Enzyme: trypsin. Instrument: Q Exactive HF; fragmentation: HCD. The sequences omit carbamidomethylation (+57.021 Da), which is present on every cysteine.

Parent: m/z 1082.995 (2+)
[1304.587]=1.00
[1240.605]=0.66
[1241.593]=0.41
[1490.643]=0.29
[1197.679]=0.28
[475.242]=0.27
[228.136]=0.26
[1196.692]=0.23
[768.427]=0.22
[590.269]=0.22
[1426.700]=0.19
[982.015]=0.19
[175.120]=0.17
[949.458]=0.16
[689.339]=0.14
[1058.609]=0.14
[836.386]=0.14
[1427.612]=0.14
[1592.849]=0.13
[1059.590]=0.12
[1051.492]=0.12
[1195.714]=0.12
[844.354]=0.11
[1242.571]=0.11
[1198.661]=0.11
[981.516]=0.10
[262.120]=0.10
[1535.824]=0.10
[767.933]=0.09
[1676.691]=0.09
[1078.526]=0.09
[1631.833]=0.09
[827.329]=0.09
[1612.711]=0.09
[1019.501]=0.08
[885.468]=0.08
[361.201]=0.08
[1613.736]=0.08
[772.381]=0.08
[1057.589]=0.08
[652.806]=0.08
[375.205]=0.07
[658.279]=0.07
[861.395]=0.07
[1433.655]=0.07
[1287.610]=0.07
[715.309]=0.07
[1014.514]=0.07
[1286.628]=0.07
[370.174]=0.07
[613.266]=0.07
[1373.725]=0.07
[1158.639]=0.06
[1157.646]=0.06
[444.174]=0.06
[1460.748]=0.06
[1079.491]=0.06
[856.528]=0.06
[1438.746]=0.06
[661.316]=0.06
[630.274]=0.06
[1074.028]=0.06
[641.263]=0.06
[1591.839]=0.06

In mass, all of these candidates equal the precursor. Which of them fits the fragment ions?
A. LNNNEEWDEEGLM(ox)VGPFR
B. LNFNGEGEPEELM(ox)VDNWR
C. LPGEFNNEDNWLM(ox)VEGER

It's B: LNFNGEGEPEELM(ox)VDNWR. Matching the b and y ions to the spectrum gives 2 for A, 13 for B and 1 for C.

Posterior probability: 0.99
Peak identities: 175.120: y1, 228.136: b2, 361.201: y2, 375.205: b3, 475.242: y3, 590.269: y4, 652.806: y10²⁺, 658.279: b6-NH3, 689.339: y5, 715.309: b7-NH3, 772.381: y6-CH4SO, 836.386: y6, 844.354: b8-NH3, 949.458: y7, 1240.605: y10-CH4SO, 1304.587: y10, 1433.655: y11, 1490.643: y12